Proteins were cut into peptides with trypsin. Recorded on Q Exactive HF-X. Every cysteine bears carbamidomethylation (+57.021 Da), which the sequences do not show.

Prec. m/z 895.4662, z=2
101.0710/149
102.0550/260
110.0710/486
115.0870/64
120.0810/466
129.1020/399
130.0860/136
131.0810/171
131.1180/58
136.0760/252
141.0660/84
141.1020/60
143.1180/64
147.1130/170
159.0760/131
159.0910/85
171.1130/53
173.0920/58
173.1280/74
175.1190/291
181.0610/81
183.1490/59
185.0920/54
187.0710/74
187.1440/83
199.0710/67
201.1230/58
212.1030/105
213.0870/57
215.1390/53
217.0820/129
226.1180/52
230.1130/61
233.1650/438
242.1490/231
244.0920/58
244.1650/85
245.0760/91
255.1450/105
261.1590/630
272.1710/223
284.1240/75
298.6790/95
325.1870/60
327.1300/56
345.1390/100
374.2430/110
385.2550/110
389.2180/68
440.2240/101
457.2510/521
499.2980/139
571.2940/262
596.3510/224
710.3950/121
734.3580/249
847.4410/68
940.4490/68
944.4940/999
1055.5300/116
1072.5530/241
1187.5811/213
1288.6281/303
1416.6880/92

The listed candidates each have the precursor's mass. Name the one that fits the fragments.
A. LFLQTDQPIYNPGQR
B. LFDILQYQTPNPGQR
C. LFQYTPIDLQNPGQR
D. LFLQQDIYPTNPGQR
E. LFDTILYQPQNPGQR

The peptide is LFLQTDQPIYNPGQR (A).

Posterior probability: 99%
Assigned peaks:
m/z 175.12: y1
m/z 457.25: y4
m/z 571.29: y5
m/z 734.36: y6
m/z 847.44: y7
m/z 944.49: y8
m/z 1072.55: y9
m/z 1187.58: y10
m/z 1288.63: y11
m/z 1416.69: y12
m/z 261.16: b2
m/z 374.24: b3
m/z 440.22: y4-NH3
m/z 1055.53: y9-NH3
m/z 233.17: a2
m/z 199.07: int TD-H2O
m/z 212.10: int NP
m/z 217.08: int TD
m/z 226.12: int QP
m/z 230.11: int QT
m/z 242.15: int LQ
m/z 244.09: int DQ
m/z 327.13: int QTD-H2O
m/z 345.14: int QTD
m/z 389.22: int FLQ
m/z 101.07: imm(Q)
m/z 120.08: imm(F)
m/z 136.08: imm(Y)